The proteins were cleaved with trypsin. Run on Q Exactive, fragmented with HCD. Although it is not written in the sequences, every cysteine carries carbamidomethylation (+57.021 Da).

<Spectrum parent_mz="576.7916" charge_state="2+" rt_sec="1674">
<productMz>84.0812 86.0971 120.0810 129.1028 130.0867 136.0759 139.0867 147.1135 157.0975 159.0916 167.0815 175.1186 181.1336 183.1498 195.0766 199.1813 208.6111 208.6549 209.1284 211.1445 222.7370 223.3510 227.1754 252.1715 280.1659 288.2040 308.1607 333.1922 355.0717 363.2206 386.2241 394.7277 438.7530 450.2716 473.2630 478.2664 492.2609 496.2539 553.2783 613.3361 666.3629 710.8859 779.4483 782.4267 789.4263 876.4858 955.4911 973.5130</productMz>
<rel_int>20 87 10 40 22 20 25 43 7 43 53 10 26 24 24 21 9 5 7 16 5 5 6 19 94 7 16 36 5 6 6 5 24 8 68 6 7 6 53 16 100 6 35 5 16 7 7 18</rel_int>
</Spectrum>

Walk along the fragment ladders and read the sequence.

Precursor (2+) at m/z 576.7916: neutral mass 1151.569 Da.

The y series is read from the C-terminus and starts from water plus a proton (19.018):
y1 147.1135: +128.0957 = K
y2 333.1922: +186.0787 = W
y3 496.2539: +163.0617 = Y
y4 553.2783: +57.0244 = G
y5 666.3629: +113.0846 = L/I
y6 779.4483: +113.0854 = L/I
Difference between MH+ and the last y ion: 373.13 = a gap that this step does not resolve

The steps fix <373.13>LLGYWK, where a mass stands for residues that they leave open. L is written for L/I.

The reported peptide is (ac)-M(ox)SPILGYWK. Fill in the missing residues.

373.13 = (ac)-M(ox)SP (calculated 373.131)
Its calculated mass is 1151.569 Da, and the precursor gives 1151.569.

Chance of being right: 99%
Fragment assignments:
666.3629: y5
86.0971: Imm-L/I
473.2630: y8-18(2+)
553.2783: y4
147.1135: y1
159.0916: Imm-W
129.1028: y1-18
333.1922: y2
779.4483: y6
183.1498: internal PI-28
438.7530: y7(2+)
130.0867: y1-17
199.1813: internal IL-28
84.0812: Imm-K-17
136.0759: Imm-Y
211.1445: internal PI
496.2539: y3
227.1754: internal IL